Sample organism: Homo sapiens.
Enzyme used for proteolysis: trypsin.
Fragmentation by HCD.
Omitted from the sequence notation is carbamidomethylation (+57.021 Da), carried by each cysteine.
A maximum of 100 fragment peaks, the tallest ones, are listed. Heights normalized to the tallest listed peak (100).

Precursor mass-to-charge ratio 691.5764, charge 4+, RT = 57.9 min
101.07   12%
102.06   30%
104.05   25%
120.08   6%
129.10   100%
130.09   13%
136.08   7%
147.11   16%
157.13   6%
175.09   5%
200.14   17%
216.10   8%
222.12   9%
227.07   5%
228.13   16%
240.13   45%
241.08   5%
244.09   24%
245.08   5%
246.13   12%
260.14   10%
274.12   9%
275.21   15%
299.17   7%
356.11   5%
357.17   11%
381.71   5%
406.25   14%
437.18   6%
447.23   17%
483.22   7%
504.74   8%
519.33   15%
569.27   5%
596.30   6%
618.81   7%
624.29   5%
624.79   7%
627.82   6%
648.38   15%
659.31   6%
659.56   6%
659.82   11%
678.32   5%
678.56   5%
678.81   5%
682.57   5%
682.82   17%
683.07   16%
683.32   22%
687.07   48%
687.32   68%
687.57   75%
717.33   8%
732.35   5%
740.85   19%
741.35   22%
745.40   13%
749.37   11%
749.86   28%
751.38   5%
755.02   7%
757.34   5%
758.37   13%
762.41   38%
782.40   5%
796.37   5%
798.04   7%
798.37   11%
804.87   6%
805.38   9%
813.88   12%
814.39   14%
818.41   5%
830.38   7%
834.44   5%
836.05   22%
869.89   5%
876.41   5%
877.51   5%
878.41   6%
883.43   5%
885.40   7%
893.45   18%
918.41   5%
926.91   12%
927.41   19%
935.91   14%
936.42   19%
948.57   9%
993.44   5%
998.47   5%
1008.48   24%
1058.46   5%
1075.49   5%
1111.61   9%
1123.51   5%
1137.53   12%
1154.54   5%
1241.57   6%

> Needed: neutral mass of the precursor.
It is 2762.276 Da, since (m/z − 1.00728) × 4 gives that value.

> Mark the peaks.
147.11 y(1)
275.21 y(2)
406.25 y(3)
519.33 y(4)
648.38 y(5)
762.41 y(6)
381.71 y(6)++
893.45 y(7)
447.23 y(7)++
1008.48 y(8)
504.74 y(8)++
1137.53 y(9)
569.27 y(9)++
1075.49 y(17)++
717.33 y(17)+++
755.02 y(18)+++
798.04 y(19)+++
836.05 y(20)+++
659.31 y(21)++++
627.82 b(10)++
749.86 b(12)++
813.88 b(13)++
878.41 b(14)++
935.91 b(15)++
624.29 b(15)+++
1058.46 b(17)++
129.10 y(1)-H2O
130.09 y(1)-NH3
745.40 y(6)-NH3
624.79 y(10)-NH3++
1123.51 y(18)-NH3++
240.13 b(2)-H2O
483.22 b(4)-H2O
596.30 b(5)-H2O
618.81 b(10)-H2O++
740.85 b(12)-H2O++
741.35 b(12)-NH3++
804.87 b(13)-H2O++
805.38 b(13)-NH3++
869.89 b(14)-NH3++
926.91 b(15)-H2O++
927.41 b(15)-NH3++
102.06 a(1)
687.07 prec-H2O++++
687.32 prec-NH3++++
216.10 internal NE-CO
227.07 internal ED-H2O
244.09 internal NE
245.08 internal ED
260.14 internal MK
357.17 internal NEI
101.07 imm Q
104.05 imm M
659.56 y(21)++++ M+1
659.82 y(21)++++ M+2
687.57 prec-NH3++++ M+1
798.37 y(19)+++ M+1
814.39 b(13)++ M+1
936.42 b(15)++ M+1

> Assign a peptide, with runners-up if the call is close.
EKNEIQNRLEEDQEDMNELMKK, confident